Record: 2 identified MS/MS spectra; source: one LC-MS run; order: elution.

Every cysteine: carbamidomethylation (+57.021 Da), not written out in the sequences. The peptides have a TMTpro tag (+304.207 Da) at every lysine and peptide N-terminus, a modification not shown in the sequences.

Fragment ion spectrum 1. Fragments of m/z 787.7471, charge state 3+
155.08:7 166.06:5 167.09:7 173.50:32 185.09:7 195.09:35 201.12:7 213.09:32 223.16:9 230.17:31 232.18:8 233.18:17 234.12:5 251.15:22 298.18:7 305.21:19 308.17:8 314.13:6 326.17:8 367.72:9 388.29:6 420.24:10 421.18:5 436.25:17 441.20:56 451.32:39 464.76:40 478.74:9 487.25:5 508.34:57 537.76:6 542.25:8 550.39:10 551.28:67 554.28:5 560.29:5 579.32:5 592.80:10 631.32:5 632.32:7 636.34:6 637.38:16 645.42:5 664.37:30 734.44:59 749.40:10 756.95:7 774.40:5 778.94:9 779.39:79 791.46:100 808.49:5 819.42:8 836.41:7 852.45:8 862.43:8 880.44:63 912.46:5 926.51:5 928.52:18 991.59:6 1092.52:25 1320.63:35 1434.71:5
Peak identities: 791.46: y5 | 779.39: b4 | 551.28: b2 | 880.44: b5 | 734.44: y4 | 508.34: y2 | 441.20: internal PDID | 464.76: y6^2 | 451.32: y1 | 195.09: internal HG | 1320.63: b9 | 213.09: internal PD | 664.37: b3 | 1092.52: b7 | 251.15: internal IH | 305.21: tag ion | 928.52: y6 | 436.25: b1 | 637.38: y3 | 367.72: y4^2 | 223.16: internal IH-CO | 862.43: b5-H2O | 326.17: internal PDI | 308.17: internal IHG | 852.45: a5 | 167.09: internal HG-CO | 155.08: internal GP | 185.09: internal PD-CO | 314.13: internal DTP | 554.28: internal PDIDI | 421.18: internal HGPE
Call: MDIDTPDIDIHGPEGK
Assignment confidence: confident, 99%

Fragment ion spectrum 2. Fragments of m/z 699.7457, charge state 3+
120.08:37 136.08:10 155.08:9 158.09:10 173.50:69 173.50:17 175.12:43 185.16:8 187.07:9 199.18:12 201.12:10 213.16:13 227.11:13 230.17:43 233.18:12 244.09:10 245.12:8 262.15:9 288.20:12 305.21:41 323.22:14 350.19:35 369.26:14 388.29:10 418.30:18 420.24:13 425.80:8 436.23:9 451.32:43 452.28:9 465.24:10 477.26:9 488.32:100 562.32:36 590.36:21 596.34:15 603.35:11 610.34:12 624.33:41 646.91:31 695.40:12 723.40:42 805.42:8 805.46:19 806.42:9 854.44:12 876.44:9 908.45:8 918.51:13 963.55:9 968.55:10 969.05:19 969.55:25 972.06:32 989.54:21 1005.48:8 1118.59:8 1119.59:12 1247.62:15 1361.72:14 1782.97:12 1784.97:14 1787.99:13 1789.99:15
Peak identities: 488.32: y4 | 175.12: y1 | 305.21: tag ion | 646.91: b6^2 | 989.54: y9 | 590.36: b5^2 | 805.46: b9^2 | 369.26: b1^2 | 918.51: y8 | 603.35: y5 | 158.09: y1-NH3 | 262.15: y2 | 806.42: y7 iso1 | 805.42: y7 | 245.12: y2-NH3 | 1118.59: y10 | 425.80: b2^2
Call: KLEEALMADILSR
Assignment confidence: confident, 99%

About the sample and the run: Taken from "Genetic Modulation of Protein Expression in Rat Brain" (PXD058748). The sample derives from Rattus norvegicus. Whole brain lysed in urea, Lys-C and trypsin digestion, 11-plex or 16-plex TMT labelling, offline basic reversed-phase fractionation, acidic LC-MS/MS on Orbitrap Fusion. The sample: material: whole brain. The digestion used trypsin. Run on Orbitrap Fusion, fragmented with HCD.